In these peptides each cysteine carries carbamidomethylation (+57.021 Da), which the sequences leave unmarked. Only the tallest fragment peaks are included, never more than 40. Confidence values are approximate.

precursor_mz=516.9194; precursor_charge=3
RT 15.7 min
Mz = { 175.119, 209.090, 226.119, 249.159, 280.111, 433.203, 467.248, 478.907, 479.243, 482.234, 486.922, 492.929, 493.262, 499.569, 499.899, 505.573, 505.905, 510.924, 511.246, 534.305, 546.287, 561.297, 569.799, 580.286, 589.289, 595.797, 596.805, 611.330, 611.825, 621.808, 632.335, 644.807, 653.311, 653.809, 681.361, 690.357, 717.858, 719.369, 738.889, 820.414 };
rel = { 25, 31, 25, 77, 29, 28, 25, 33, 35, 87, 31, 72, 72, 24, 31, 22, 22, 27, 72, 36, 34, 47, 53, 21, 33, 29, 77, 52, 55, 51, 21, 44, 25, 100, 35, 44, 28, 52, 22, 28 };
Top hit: NKEEDLTSAKEER
Est. probability: 0.99
PTMs: none
Formula: C62H105N19O27
Monoisotopic mass: 1547.7427 Da
Mass error: -4.1 ppm
Explained intensity: 37%
Bonds covered: 10 of 12
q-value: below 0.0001
Order not shown by the fragments: E4-D5
Matched peaks: y1 = 175.12, b2-NH3 = 226.12, y3 = 433.20, y8++ = 467.25, y12+++ = 478.91, y12+++ M+1 = 479.24, precursor-NH3+++ = 511.25, y4 = 561.30, y10-H2O++ = 580.29, y10++ = 589.29, y5 = 632.34, y11-H2O++ = 644.81, y11++ = 653.81, y12++ = 717.86, y6 = 719.37, y7 = 820.41

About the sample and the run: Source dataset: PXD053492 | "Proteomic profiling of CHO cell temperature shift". Origin (species): Cricetulus griseus. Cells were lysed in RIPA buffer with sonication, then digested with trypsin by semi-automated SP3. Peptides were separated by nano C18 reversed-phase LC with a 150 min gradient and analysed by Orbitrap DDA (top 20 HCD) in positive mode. Experimental condition: strain: CHO-K1 (monoclonal antibody producing); material: cells; medium: SFM-II; treatment: temperature shift to 31 °C. Protease for the digest: trypsin. How were the spectra acquired? On Orbitrap Eclipse, using HCD.